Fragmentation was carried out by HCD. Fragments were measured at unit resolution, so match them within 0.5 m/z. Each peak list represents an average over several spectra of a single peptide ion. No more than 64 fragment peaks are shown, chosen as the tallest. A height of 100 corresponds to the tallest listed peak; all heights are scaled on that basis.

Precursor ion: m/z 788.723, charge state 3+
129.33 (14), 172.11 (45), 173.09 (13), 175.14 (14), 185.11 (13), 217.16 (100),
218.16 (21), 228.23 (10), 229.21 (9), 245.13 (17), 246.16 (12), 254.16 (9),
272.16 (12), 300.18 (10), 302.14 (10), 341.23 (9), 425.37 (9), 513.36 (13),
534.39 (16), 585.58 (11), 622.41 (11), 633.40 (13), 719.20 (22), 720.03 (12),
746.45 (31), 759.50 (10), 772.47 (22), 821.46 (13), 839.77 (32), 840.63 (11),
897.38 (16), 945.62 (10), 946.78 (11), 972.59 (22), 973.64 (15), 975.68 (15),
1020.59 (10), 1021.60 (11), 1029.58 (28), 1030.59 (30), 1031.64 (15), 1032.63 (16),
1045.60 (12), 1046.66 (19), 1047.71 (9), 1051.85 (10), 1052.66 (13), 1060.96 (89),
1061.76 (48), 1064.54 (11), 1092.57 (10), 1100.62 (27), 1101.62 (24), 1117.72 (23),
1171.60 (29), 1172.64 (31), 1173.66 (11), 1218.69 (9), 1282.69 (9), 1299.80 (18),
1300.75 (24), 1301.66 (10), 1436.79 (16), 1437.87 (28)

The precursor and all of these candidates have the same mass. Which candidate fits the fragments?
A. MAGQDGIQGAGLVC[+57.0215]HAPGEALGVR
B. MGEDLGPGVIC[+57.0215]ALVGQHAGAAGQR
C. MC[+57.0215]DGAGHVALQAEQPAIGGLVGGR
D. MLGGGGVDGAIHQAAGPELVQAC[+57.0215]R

Candidate D: MLGGGGVDGAIHQAAGPELVQAC[+57.0215]R. The counts of b and y ions that match are 4 for A, 3 for B, 1 for C and 18 for D.

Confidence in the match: secure
Annotation: 217.16 (a2) | 1060.96 (y22 2+) | 839.77 (y16 2+) | 746.45 (y6) | 1171.60 (y11) | 1029.58 (y9) | 1100.62 (y10) | 1101.62 (y10 13C) | 719.20 (y13 2+) | 972.59 (y8) | 1299.80 (y12) | 245.13 (b2) | 1436.79 (y13) | 534.39 (y4) | 897.38 (y17 2+) | 973.64 (y8 13C) | 175.14 (y1) | 633.40 (y5) | 946.78 (y18 2+) | 302.14 (b3) | 341.23 (b4-H2O) | 1282.69 (y12-NH3)